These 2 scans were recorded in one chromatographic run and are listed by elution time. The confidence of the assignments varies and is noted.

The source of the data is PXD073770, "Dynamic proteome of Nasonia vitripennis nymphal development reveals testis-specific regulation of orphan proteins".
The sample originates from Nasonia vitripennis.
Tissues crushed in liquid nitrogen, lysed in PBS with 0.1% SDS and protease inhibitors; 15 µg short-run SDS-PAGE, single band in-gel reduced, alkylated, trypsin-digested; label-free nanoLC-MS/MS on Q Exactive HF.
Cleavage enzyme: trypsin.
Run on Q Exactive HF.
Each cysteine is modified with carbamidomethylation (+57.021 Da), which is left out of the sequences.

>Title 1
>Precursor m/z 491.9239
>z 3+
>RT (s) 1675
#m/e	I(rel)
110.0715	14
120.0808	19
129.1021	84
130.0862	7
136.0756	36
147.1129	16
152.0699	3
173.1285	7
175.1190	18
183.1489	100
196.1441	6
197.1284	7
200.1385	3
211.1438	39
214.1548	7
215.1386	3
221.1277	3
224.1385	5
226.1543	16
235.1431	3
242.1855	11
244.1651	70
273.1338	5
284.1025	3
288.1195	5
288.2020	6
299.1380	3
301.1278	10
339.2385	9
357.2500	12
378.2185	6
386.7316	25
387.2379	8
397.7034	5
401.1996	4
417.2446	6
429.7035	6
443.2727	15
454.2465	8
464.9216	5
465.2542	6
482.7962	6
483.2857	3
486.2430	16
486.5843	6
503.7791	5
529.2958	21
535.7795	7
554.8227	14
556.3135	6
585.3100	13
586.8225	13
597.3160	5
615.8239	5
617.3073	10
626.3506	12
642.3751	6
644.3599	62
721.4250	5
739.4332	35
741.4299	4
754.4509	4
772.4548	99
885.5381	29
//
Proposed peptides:
1) KSEALLSDRDDPK [65%]
2) something else [35%]
Fragment annotation:
147.1129	y1
244.1651	y2
529.2958	b5
642.3751	b6
129.1021	y1-H2O
130.0862	y1-NH3
226.1543	y2-H2O
486.2430	precursor-NH3+++

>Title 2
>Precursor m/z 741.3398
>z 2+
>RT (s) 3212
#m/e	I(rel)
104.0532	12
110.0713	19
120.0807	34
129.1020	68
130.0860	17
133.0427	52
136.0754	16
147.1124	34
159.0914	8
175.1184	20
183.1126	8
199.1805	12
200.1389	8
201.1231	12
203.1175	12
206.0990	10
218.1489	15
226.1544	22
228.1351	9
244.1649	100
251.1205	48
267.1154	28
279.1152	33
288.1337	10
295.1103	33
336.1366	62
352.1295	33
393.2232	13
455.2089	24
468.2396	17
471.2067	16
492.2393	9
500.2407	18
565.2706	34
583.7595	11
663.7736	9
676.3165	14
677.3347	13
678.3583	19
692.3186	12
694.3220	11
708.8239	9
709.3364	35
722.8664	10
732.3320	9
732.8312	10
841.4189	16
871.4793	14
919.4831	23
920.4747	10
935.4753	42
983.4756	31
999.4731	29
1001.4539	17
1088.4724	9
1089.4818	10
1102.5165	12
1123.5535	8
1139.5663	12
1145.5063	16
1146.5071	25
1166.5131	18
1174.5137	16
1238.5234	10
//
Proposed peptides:
1) MFGFPNHM(+15.99)M(+15.99)LPK [65%]
2) M(+15.99)FGFPNHM(+15.99)MLPK [10%]
3) M(+15.99)FGFPNHMM(+15.99)LPK [10%]
The fragments leave the site open.
Fragment annotation, taking the likeliest candidate:
147.1124	y1
244.1649	y2
999.4731	y8
500.2407	y8++
279.1152	b2
336.1366	b3
1238.5234	b10
129.1020	y1-H2O
130.0860	y1-NH3
226.1544	y2-H2O
935.4753	y8-CH4SO
468.2396	y8-CH4SO++
1139.5663	y10-CH4SO
1174.5137	b10-CH4SO
251.1205	a2
709.3364	precursor-CH4SO++
732.3320	precursor-H2O++
732.8312	precursor-NH3++
104.0532	Imm-M
110.0713	Imm-H
120.0807	Imm-F